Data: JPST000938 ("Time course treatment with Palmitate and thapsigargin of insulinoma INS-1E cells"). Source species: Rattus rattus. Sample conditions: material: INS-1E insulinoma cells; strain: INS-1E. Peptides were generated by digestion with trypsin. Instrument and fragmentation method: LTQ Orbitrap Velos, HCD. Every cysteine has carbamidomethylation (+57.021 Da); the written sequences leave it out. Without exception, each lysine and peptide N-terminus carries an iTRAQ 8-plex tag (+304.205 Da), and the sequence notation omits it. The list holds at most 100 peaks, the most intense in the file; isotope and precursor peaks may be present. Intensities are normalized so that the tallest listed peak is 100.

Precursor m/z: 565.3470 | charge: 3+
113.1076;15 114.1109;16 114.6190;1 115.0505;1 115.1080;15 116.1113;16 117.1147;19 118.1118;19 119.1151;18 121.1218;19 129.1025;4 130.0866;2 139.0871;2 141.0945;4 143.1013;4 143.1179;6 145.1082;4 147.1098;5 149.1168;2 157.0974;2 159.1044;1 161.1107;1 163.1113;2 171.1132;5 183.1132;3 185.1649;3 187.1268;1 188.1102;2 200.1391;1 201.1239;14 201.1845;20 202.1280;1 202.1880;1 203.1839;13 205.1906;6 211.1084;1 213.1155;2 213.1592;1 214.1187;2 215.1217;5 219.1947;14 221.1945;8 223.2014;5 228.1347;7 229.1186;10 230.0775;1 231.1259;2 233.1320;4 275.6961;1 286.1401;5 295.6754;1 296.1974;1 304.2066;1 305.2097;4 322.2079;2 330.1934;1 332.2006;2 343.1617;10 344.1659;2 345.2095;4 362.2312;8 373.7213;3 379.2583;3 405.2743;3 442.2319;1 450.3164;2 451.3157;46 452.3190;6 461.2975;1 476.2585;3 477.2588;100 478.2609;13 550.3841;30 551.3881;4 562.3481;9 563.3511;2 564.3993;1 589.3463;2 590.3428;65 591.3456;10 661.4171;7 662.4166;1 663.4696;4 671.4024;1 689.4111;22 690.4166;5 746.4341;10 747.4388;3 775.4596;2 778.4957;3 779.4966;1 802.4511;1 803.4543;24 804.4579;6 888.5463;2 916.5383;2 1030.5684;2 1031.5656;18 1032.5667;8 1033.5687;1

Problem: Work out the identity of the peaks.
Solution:
451.3157 → y1
550.3841 → y2
275.6961 → y2++
663.4696 → y3
778.4957 → y4
362.2312 → b1
477.2588 → b2
590.3428 → b3
689.4111 → b4
746.4341 → b5
803.4543 → b6
916.5383 → b7
1031.5656 → b8
671.4024 → b4-H2O
562.3481 → a3
661.4171 → a4
775.4596 → a6
888.5463 → a7
115.0505 → internal GG
129.1025 → internal VG-CO
143.1179 → internal GL-CO
157.0974 → internal VG
171.1132 → internal GL
185.1649 → internal LV-CO
201.1239 → internal DL-CO
213.1592 → internal LV
214.1187 → internal VGG
228.1347 → internal GGL
229.1186 → internal DL
286.1401 → internal GLD
343.1617 → internal GGLD
305.2097 → tag ion
113.1076 → reporter
114.1109 → reporter
115.1080 → reporter
116.1113 → reporter
117.1147 → reporter
118.1118 → reporter
119.1151 → reporter
121.1218 → reporter
202.1280 → internal DL-CO iso1
344.1659 → internal GGLD iso1
452.3190 → y1 iso1
478.2609 → b2 iso1
551.3881 → y2 iso1
563.3511 → a3 iso1
591.3456 → b3 iso1
662.4166 → a4 iso1
690.4166 → b4 iso1
747.4388 → b5 iso1
779.4966 → y4 iso1
804.4579 → b6 iso1
1032.5667 → b8 iso1
1033.5687 → b8 iso2

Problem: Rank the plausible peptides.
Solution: {"GDLVGGLDIVK": "almost certain"}

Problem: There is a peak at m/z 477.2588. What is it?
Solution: The peak at m/z 477.2588 comes from b2, that is, the first 2 residues (GD), charge 1+.

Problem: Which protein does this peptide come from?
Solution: Glutaredoxin-3 (Glrx3, Q9JLZ1, Rattus norvegicus), residues 311 to 321.

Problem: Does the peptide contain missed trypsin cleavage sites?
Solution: Missed sites: 0.

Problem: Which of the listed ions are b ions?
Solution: b1, b2, b3, b4, b5, b6, b7 and b8.